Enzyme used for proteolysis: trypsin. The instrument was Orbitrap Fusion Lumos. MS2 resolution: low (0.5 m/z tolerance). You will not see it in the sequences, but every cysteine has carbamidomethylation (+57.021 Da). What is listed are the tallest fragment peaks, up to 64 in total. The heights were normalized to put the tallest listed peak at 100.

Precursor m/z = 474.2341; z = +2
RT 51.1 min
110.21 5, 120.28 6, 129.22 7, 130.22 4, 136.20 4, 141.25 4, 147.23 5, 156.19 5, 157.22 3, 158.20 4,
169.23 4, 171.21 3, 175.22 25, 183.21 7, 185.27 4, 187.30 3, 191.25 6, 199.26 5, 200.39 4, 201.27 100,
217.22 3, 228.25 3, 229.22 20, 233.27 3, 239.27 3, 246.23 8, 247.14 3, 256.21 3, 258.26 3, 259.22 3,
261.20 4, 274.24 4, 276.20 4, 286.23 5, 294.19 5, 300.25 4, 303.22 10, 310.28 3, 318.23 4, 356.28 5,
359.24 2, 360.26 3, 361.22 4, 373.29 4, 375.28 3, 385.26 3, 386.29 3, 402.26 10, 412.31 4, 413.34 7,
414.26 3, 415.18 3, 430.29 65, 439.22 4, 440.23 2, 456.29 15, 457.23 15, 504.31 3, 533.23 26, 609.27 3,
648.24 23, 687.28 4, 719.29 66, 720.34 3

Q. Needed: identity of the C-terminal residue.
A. That is arginine (R).

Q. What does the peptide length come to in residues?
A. 9 residues.

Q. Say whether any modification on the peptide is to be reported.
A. No reportable modification.

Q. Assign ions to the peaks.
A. 175.22 y1 +R, 246.23 y2 +A, 303.22 y3 +G, 402.26 y4 +V, 533.23 y5 +M, 648.24 y6 +D, 719.29 y7 +A, 229.22 b2 +DI, 300.25 b3 +A, 286.23 y3-NH3, 201.27 a2, 720.34 y7 iso1

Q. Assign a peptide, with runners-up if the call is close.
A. DIADMVGAR [0.99]

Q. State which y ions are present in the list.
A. y1, y2, y3, y4, y5, y6 and y7.